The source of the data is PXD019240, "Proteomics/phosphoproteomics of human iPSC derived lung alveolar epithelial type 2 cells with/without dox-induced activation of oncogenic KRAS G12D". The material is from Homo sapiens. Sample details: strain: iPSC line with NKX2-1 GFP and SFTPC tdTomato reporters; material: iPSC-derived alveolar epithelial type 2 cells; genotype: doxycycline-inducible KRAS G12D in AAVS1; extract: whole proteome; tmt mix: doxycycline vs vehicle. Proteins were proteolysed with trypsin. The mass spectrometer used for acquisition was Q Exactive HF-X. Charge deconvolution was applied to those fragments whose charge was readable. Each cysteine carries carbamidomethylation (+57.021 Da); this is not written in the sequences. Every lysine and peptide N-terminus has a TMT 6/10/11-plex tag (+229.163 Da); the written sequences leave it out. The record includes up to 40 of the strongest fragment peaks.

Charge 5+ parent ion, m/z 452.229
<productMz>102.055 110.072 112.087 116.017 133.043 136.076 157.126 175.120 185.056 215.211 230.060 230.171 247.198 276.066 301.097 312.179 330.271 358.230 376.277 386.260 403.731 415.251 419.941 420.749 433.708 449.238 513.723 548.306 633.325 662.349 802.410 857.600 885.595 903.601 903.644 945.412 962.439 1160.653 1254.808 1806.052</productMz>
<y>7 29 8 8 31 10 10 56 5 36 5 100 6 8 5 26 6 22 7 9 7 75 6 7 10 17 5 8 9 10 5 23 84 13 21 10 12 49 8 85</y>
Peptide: QGLKCDACGM[+15.9949]NVHHR (secure)
PTMs: oxidation on M10
Chemical formula: C86[13C]8H155N29[15N]2O27S3
Backbone bonds with an ion: 11 of 14
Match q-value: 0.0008
Protein: Protein kinase C theta type (PRKCQ, Q04759)
Position in protein: 258-272
Stretches of unproven order: L3-K4, C5-D6, G9-M10
Fragment assignments:
110.072 imm H
112.087 imm R-NH3
133.043 imm C(cam)
175.120 y1
230.171 tag ion
276.066 internal CD
312.179 y2
358.230 b1
415.251 b2
433.708 y7^2
449.238 y3
513.723 y8^2
548.306 y4
633.325 internal KCD
662.349 y5
802.410 y7-CH4SO
857.600 a4
885.595 b4
962.439 y8-CH4SO
1160.653 b6